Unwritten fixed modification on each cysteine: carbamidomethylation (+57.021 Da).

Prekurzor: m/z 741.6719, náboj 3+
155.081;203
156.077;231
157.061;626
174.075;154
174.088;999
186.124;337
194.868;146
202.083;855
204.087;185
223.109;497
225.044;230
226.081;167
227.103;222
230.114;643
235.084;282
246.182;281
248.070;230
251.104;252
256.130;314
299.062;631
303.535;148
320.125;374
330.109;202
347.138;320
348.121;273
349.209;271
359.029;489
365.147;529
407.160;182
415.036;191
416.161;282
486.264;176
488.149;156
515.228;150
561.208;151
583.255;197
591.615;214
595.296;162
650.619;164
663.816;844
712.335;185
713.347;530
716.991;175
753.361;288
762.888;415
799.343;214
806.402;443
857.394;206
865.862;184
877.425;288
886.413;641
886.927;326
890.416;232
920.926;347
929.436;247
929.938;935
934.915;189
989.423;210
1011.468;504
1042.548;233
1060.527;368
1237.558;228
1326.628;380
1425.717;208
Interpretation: NSYSCSVVHEGLHNH(+15.99)HTTK
ID confidence: 65%
Lower-ranked matches: NSYSCSVVHEGLHNHH(+15.99)TTK (confidence 5%)
Peak identities under the best match: 349.209 y3; 486.264 y4; 753.361 y6; 890.416 y7; 1060.527 y9; 595.296 y10 2+; 1326.628 y11; 663.816 y11 2+; 1425.717 y12; 713.347 y12 2+; 762.888 y13 2+; 806.402 y14 2+; 886.413 y15 2+; 929.938 y16 2+; 1011.468 y17 2+; 202.083 b2; 365.147 b3; 877.425 y15-H2O 2+; 920.926 y16-H2O 2+; 347.138 b3-H2O; 348.121 b3-NH3; 174.088 a2; 223.109 internal SY-CO; 248.070 internal SC; 251.104 internal SY

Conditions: Enzyme used for proteolysis: trypsin. Peptides were fragmented with HCD and the spectra were recorded on Q Exactive HF.